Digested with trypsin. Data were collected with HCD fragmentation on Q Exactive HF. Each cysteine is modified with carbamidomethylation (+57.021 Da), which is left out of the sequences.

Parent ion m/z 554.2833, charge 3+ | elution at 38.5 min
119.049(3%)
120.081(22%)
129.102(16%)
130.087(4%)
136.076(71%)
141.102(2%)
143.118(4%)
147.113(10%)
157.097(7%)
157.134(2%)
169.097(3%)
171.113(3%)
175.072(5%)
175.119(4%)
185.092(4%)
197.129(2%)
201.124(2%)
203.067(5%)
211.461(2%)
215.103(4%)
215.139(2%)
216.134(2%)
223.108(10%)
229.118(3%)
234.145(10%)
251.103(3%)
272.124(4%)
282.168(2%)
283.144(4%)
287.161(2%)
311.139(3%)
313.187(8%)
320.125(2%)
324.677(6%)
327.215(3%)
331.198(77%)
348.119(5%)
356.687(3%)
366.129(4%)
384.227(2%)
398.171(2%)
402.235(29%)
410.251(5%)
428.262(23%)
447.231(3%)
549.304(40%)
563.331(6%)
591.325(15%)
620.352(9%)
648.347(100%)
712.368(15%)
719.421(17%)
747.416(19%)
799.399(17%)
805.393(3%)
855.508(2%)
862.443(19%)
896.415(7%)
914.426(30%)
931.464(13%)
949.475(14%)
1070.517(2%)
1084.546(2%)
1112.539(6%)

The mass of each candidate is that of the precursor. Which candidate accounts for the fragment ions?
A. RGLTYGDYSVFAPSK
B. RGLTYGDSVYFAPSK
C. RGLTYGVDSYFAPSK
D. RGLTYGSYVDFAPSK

C = RGLTYGVDSYFAPSK. The b and y ions that match come to 12 for A, 15 for B, 19 for C and 12 for D.

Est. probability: 0.99
Interpreted peaks: [(648.347, "b6+"), (331.198, "y3+"), (136.076, "Imm-Y"), (549.304, "y5+"), (914.426, "y8+"), (402.235, "y4+"), (428.262, "b4+"), (120.081, "Imm-F"), (747.416, "b7+"), (862.443, "b8+"), (719.421, "a7+"), (799.399, "y7+"), (129.102, "y1-H2O+"), (591.325, "b5+"), (712.368, "y6+"), (949.475, "b9+"), (931.464, "b9-H2O+"), (234.145, "y2+"), (223.108, "int(SY-CO)"), (147.113, "y1+"), (620.352, "a6+"), (313.187, "y3-H2O+"), (896.415, "y8-H2O+"), (157.097, "y3-H2O++"), (1112.539, "b10+"), (563.331, "a5+"), (324.677, "b6++"), (348.119, "int(DSY-H2O)"), (410.251, "b4-H2O+"), (175.072, "int(DS-CO)"), (203.067, "int(DS)"), (143.118, "int(GL-CO)"), (272.124, "int(GVD)"), (130.087, "y1-NH3+"), (215.103, "int(VD)"), (283.144, "int(YF-CO)"), (185.092, "int(PS)"), (366.129, "int(DSY)"), (251.103, "int(SY)"), (327.215, "b3+"), (169.097, "int(AP)"), (171.113, "int(GL)"), (311.139, "int(YF)"), (356.687, "y6++"), (197.129, "int(LT-H2O)"), (141.102, "int(AP-CO)"), (384.227, "y4-H2O+"), (398.171, "int(SYF)"), (215.139, "int(LT)"), (287.161, "b5-H2O++"), (1070.517, "y10+"), (1084.546, "a10+"), (216.134, "y2-H2O+")]